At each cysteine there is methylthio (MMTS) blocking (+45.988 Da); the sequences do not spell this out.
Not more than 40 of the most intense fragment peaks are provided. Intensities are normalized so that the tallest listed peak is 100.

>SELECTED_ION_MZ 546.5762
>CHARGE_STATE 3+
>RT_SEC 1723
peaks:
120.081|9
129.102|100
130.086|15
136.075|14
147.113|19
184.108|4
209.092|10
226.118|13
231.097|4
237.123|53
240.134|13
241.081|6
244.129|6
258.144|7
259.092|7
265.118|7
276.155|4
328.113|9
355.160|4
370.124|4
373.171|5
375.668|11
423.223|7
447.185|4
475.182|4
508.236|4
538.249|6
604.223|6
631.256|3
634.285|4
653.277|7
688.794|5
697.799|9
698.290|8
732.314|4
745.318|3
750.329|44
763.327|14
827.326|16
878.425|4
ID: DKEEEEKPDDFEK 99%
PTMs: none | Calculated mass: 1636.7104 Da | Mass error: -2.2 ppm | Bonds covered: 11 of 12 | Protein match: Nucleolar protein 14 (AXG93_777s1130, A0A176VRH7) | Protein positions: 275-287 | Organism: Marchantia polymorpha | Residues whose order the peaks leave open: none
Peak identities: Imm-F = 120.081, y1-H2O = 129.102, y1-NH3 = 130.086, y1 = 147.113, b2-H2O = 226.118, b2 = 244.129, y2-H2O = 258.144, y2 = 276.155, internal PDD = 328.113, b3-H2O = 355.160, b3 = 373.171, y6^2+ = 375.668, y3 = 423.223, internal PDDF = 475.182, y12^3+ = 508.236, y4 = 538.249, internal PDDFE = 604.223, b5 = 631.256, y5 = 653.277, y11-H2O^2+ = 688.794, y11^2+ = 697.799, y6-H2O = 732.314, y6 = 750.329, y7 = 878.425

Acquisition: Biological source: Marchantia polymorpha. Protease for the digest: trypsin. These are HCD spectra acquired on Orbitrap Exploris 480.